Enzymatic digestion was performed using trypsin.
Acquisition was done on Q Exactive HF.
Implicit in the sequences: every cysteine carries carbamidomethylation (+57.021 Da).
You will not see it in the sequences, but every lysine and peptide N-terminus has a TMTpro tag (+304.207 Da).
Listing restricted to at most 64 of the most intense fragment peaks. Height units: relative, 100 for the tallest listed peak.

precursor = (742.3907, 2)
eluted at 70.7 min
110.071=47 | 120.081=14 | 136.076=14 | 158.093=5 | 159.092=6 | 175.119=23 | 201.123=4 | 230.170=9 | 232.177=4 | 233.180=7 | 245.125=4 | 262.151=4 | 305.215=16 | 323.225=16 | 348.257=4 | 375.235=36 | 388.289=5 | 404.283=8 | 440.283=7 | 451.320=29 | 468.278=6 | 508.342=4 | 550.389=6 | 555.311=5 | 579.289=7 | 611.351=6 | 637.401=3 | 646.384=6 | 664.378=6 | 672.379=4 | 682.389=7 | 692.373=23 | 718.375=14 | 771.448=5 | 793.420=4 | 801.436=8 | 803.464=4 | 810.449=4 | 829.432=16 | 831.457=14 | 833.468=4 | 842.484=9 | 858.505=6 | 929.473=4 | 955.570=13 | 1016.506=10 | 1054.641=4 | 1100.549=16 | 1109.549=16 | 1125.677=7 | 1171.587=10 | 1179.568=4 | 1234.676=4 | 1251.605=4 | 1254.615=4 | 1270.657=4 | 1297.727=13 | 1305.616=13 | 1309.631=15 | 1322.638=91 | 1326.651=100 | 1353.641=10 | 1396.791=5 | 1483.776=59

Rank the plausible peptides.
- YSYLYDLSR | near certain

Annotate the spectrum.
* 136.076 = immonium Y
* 158.093 = y1-17
* 175.119 = y1
* 245.125 = y2-17
* 262.151 = y2
* 305.215 = cleaved tag
* 375.235 = y3
* 440.283 = a1
* 468.278 = b1
* 555.311 = b2
* 718.375 = b3
* 803.464 = a4
* 831.457 = b4
* 929.473 = y7
* 1016.506 = y8
* 1109.549 = b6
* 1483.776 = precursor
Probable co-eluting peptide: CGGLHVGDAVLAVNGVNLR, charge 3, m/z 742.41; its peaks: b3 579.289, y6 672.379, b4 692.373, y7 771.448, b5 829.432, y8 842.484, y9 955.570, y10 1054.641, b8 1100.549, y11 1125.677, b9 1171.587, b10 1270.657, y13 1297.727, y14 1396.791